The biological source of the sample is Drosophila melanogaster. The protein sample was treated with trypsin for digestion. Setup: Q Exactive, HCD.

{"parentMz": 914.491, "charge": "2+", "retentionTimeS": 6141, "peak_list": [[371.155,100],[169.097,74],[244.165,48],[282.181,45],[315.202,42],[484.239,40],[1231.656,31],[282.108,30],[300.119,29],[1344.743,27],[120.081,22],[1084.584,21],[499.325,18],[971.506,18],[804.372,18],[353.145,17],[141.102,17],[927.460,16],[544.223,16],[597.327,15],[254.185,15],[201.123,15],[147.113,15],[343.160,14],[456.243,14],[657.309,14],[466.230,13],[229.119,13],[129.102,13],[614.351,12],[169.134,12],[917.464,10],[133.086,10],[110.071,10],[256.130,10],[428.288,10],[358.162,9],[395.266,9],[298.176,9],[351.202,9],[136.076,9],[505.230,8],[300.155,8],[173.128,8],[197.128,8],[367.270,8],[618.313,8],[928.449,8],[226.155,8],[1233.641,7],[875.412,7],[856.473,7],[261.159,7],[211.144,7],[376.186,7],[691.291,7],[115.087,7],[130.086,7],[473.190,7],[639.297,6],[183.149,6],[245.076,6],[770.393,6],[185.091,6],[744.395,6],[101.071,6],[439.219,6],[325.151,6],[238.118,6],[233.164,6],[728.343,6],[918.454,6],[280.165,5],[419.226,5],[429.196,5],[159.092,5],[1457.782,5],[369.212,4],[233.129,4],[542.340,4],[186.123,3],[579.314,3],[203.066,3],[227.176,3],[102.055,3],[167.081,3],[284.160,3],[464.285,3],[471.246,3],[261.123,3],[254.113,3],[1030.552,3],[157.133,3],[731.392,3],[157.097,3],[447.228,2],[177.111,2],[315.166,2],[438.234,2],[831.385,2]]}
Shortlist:
1) N(deam)SPAIIFIDEIDAIAPK | 0.99
Mods: deamidation on N1 | Theoretical neutral mass: 1826.9666 Da | Bonds covered: 14 of 16 | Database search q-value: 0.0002 | Observed mass: 1826.967 Da | Order not shown by the fragments: N1-S2, E10-I11
Assigned peaks: 102.055 (imm E), 120.081 (imm F), 129.102 (y1-H2O), 130.086 (y1-NH3), 141.102 (internal PA-CO), 147.113 (y1), 157.097 (internal SP-CO), 167.081 (internal SP-H2O), 169.097 (internal PA), 185.091 (internal SP), 201.123 (internal ID-CO), 203.066 (b2), 226.155 (y2-H2O), 227.176 (internal II), 229.119 (internal ID), 233.164 (internal IF-CO), 238.118 (internal SPA-H2O), 244.165 (y2), 245.076 (internal DE), 256.130 (internal SPA), 261.159 (internal IF), 282.108 (b3-H2O), 282.181 (internal PAI), 298.176 (y3-NH3), 300.119 (b3), 300.155 (internal IDA), 315.202 (y3), 343.160 (a4), 353.145 (b4-H2O), 358.162 (internal IDE), 369.212 (internal SPAI), 371.155 (b4), 376.186 (internal FID), 395.266 (internal PAII), 428.288 (y4), 429.196 (internal EIDA), 456.243 (a5), 466.230 (b5-H2O), 471.246 (internal IDEI), 473.190 (internal DEID), 484.239 (b5), 499.325 (y5), 505.230 (internal FIDE), 579.314 (b6-H2O), 597.327 (b6), 614.351 (y6), 744.395 (b7), 856.473 (y8), 971.506 (y9), 1084.584 (y10), 1231.656 (y11), 1344.743 (y12)